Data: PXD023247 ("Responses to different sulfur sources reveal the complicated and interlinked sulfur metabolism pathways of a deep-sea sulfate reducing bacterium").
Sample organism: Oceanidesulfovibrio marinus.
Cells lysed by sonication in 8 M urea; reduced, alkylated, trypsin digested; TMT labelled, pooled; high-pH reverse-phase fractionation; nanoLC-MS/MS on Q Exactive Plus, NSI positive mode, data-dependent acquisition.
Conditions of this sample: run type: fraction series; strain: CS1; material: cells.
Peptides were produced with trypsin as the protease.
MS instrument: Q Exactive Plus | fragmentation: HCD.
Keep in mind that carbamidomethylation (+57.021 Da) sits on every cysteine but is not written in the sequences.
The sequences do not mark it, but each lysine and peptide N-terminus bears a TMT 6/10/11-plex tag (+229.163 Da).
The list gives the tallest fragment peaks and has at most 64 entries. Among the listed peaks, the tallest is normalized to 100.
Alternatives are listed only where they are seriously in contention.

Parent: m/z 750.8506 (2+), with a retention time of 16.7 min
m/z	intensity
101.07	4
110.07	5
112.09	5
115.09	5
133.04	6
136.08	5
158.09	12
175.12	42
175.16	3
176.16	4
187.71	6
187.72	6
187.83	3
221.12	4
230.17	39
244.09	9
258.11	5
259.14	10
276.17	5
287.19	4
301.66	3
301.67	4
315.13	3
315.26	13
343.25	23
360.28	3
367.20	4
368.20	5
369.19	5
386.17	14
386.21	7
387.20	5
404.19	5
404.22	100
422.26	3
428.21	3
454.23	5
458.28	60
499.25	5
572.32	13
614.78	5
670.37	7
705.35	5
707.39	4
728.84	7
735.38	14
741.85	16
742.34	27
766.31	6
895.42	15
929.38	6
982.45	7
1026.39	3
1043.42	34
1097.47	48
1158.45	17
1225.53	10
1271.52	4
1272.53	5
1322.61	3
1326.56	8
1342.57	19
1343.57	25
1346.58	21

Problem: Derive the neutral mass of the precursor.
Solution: It is 1499.687 Da, since (m/z − 1.00728) × 2 gives that value.

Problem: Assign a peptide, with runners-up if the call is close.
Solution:
1. LDNYCSDQTR, probability 99%

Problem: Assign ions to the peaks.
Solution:
- 101.07: imm. Q
- 112.09: imm. R-NH3
- 133.04: imm. C(cam)
- 136.08: imm. Y
- 158.09: y1-NH3
- 175.12: y1
- 230.17: whole tag
- 244.09: internal DQ
- 259.14: y2-NH3
- 276.17: y2
- 315.26: a1
- 343.25: b1
- 386.21: y3-H2O
- 387.20: y3-NH3
- 404.22: y3
- 458.28: b2
- 572.32: b3
- 707.39: a4
- 735.38: b4
- 741.85: prec-H2O^2
- 742.34: prec-NH3^2
- 766.31: y6
- 895.42: b5
- 929.38: y7
- 982.45: b6
- 1026.39: y8-NH3
- 1043.42: y8
- 1097.47: b7
- 1158.45: y9
- 1225.53: b8